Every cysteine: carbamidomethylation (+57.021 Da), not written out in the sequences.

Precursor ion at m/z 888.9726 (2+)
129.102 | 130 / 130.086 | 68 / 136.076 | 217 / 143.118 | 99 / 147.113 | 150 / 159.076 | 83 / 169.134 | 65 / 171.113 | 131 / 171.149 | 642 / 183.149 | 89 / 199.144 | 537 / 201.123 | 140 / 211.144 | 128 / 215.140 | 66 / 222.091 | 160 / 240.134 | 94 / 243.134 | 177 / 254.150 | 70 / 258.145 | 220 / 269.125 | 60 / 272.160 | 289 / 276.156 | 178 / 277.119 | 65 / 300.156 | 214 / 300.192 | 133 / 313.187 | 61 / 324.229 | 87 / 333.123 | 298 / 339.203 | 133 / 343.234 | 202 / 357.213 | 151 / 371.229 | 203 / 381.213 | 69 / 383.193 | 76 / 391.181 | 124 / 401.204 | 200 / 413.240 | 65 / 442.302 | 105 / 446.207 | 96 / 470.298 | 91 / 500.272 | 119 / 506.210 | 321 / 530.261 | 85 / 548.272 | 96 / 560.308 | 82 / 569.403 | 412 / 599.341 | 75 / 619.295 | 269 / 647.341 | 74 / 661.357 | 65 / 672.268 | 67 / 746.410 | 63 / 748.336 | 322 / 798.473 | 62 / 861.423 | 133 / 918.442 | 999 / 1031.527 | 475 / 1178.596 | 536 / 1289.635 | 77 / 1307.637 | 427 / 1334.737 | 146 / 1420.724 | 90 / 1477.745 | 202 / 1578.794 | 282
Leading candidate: IVSGLEFLGIEIDDEK
Probability: 0.99
Elemental formula: C80H129N17O28; Cleavages seen: 13 of 15; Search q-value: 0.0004; Source protein: Acetate kinase (ackA, L7VPA4); Residues: 342-357; Protein's organism: Thermoclostridium stercorarium
Ions assigned:
- 147.113: y_1
- 276.156: y_2
- 391.181: y_3
- 506.210: y_4
- 619.295: y_5
- 748.336: y_6
- 861.423: y_7
- 918.442: y_8
- 1031.527: y_9
- 1178.596: y_10
- 1307.637: y_11
- 1420.724: y_12
- 1477.745: y_13
- 300.192: b_3
- 357.213: b_4
- 470.298: b_5
- 599.341: b_6
- 746.410: b_7
- 129.102: y_1-H2O
- 130.086: y_1-NH3
- 258.145: y_2-H2O
- 1289.635: y_11-H2O
- 339.203: b_4-H2O
- 442.302: a_5
- 143.118: int(GL-CO)
- 171.113: int(GL)
- 215.140: int(LE-CO)
- 243.134: int(LE)
- 277.119: int(EF)
- 300.156: int(GLE)
- 413.240: int(LGIE)

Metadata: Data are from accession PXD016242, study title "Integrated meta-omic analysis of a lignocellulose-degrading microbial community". Experimental condition: organism: SEM1b microbial consortium (Ruminiclostridium thermocellum, Coprothermobacter proteolyticus, Methanothermobacter thermautotrophicus and others); material: cells from culture; medium: spruce cellulose medium; time: 38 h. Peptides were generated by digestion with trypsin. Instrument and fragmentation method: Q Exactive, HCD.